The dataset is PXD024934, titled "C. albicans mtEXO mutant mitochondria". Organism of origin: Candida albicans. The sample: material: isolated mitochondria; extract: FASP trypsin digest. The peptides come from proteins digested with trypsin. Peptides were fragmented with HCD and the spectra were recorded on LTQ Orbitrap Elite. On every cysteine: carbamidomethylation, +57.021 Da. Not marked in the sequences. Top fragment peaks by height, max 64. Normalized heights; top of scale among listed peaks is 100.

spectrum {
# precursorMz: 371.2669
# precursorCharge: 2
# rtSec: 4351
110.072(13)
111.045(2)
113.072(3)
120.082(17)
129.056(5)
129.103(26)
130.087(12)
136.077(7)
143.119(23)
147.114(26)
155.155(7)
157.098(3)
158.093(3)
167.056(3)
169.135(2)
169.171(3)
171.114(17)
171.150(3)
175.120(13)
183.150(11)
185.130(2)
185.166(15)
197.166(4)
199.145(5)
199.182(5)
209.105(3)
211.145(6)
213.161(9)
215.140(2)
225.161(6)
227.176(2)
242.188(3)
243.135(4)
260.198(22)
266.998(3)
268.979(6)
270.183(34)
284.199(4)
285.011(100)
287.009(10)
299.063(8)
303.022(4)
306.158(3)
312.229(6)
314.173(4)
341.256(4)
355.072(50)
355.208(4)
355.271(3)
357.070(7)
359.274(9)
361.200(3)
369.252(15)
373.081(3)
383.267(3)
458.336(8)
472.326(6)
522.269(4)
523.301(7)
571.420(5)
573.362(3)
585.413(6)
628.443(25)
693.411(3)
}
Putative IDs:
1) LGLVVIK (prob. 0.99)
Formula: C36H68N8O8; Intensity explained: 37%; Bond coverage: 6 of 6; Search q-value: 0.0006; Protein match: Transcription elongation factor SPT6 (SPT6, Q3MNT0); Protein's organism: Candida albicans; Neutral mass: 740.519 Da
Fragment matches: {"y(1)-H2O": 129.103, "y(1)-NH3": 130.087, "a(2)": 143.119, "y(1)": 147.114, "b(2)": 171.114, "y(2)-H2O": 242.188, "y(2)": 260.198, "int GLV": 270.183, "b(3)": 284.199, "int LVV": 312.229, "y(3)-H2O": 341.256, "a(4)": 355.271, "int GLVV": 369.252, "b(4)": 383.267, "y(4)": 458.336, "y(5)": 571.420, "y(6)": 628.443}